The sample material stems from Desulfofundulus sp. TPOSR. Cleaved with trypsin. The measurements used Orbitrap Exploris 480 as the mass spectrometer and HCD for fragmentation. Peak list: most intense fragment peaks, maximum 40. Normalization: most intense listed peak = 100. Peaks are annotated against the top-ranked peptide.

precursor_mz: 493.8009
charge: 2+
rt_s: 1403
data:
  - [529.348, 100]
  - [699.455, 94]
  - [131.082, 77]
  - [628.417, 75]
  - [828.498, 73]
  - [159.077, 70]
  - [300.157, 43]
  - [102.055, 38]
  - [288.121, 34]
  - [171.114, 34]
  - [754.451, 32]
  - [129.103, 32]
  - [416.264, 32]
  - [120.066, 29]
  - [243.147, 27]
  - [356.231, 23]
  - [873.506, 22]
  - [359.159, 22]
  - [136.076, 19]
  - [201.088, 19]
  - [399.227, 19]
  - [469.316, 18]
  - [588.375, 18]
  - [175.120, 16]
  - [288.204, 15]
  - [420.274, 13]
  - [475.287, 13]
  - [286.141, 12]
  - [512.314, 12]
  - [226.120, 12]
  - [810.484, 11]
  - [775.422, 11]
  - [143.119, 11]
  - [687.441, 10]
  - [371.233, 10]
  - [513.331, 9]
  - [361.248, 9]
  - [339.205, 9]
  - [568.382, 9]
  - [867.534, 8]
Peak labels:
| m/z | ion |
|---|---|
| 120.066 | y1 +T |
| 361.248 | y3 +KI |
| 475.287 | y4 +N |
| 588.375 | y5 +L |
| 687.441 | y6 +V |
| 873.506 | y8 +GE |
| 171.114 | b2 +LG |
| 300.157 | b3 +E |
| 399.227 | b4 +V |
| 512.314 | b5 +L |
| 754.451 | b7 +NK |
| 867.534 | b8 +I |
| 102.055 | y1-H2O |
| 143.119 | a2 |
| 371.233 | a4 |
| 286.141 | internal GEV |
| 356.231 | internal LNK |
| 469.316 | internal LNKI |
Putative IDs:
1. LGEVLNKIT: 99%
Molecular formula: C44H79N11O14
Calculated monoisotopic mass: 985.5808 Da
Intensity explained: 32%
Backbone bonds with an ion: 8 of 8
Protein match: ATP synthase subunit delta (atpH, A0A1M6HNW3)
Position in protein: 126-134
Residues whose order the peaks leave open: none